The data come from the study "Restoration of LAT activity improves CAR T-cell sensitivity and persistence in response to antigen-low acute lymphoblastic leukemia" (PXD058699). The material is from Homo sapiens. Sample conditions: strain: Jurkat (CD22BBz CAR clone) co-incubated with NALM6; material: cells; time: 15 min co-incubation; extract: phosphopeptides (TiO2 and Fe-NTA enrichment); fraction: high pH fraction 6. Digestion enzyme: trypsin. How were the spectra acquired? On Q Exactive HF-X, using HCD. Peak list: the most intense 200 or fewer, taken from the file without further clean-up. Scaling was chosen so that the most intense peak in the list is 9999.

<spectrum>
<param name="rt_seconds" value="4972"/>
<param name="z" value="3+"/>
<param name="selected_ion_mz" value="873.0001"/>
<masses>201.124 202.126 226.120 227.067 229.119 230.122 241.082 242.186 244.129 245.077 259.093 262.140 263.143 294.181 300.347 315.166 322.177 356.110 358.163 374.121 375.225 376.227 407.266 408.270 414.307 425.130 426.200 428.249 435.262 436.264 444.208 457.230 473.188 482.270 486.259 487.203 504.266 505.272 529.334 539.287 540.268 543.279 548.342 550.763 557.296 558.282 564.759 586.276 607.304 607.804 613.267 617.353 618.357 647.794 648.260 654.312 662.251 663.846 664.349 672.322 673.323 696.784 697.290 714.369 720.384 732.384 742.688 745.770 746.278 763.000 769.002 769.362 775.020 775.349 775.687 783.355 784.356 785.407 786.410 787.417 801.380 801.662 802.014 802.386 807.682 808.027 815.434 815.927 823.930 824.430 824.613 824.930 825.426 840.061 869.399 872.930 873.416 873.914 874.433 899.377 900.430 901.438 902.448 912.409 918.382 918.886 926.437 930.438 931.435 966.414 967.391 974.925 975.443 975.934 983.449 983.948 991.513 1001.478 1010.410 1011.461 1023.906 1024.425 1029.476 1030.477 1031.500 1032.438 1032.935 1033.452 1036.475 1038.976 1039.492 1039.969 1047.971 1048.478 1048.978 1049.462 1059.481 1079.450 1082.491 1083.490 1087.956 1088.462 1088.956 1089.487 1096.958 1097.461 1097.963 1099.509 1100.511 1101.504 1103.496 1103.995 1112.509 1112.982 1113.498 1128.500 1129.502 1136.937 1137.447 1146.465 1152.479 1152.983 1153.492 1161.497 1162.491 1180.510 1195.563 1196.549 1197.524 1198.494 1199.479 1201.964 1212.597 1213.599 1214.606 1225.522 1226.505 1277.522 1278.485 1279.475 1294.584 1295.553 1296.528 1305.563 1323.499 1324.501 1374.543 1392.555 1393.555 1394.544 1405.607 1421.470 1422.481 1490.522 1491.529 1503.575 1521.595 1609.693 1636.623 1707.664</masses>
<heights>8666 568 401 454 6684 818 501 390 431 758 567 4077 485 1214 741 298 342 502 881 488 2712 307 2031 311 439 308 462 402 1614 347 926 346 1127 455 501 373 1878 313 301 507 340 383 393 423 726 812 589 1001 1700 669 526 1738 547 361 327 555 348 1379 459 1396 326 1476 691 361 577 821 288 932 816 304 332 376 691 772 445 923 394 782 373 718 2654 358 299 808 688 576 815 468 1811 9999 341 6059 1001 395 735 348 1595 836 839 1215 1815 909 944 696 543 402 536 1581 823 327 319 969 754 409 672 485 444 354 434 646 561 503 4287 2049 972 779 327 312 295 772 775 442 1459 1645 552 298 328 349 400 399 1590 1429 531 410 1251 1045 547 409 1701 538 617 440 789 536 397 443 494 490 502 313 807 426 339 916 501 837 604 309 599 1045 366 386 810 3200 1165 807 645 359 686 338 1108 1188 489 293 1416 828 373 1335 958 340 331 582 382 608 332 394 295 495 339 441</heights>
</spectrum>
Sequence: VEEDLKADEPS[Phospho]S[Phospho]EES[Phospho]DLEIDK - 98%
Modifications: phosphorylation on S11, phosphorylation on S12 and phosphorylation on S15 | Precursor error: +3.5 ppm | Bonds covered: 14 of 20 | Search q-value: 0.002 | Precursor neutral mass: 2615.978 Da
Peaks accounted for: 201.12 is a2 | 202.13 is a2 13C | 229.12 is b2 | 230.12 is b2 13C | 244.13 is y2-H2O | 262.14 is y2 | 263.14 is y2 13C | 315.17 is internal-KAD | 356.11 is internal-EED-H2O | 358.16 is b3 | 374.12 is internal-EED | 375.23 is y3 | 376.23 is y3 13C | 428.25 is internal-DLKA | 444.21 is internal-KADE | 473.19 is b4 | 486.26 is y4-H2O | 487.20 is internal-EEDL | 504.27 is y4 | 505.27 is y4 13C | 558.28 is a5 | 586.28 is b5 | 617.35 is y5 | 618.36 is y5 13C | 714.37 is b6 | 732.38 is y6 | 745.77 is y12-H3PO4(2+) | 746.28 is y12-H3PO4(2+) 13C | 785.41 is b7 | 786.41 is b7 13C | 899.38 is y7 | 900.43 is b8 | 901.44 is b8 13C | 902.45 is b8 13C2 | 930.44 is y8-H3PO4 | 931.44 is y8-H3PO4 13C | 1001.48 is a9 | 1010.41 is y8-H2O | 1011.46 is b9-H2O | 1023.91 is y17-H3PO4(2+) | 1029.48 is b9 | 1030.48 is b9 13C | 1059.48 is y9-H3PO4 | 1195.56 is b11-H3PO4 | 1490.52 is y12-H3PO4 | 1491.53 is y12-H3PO4 13C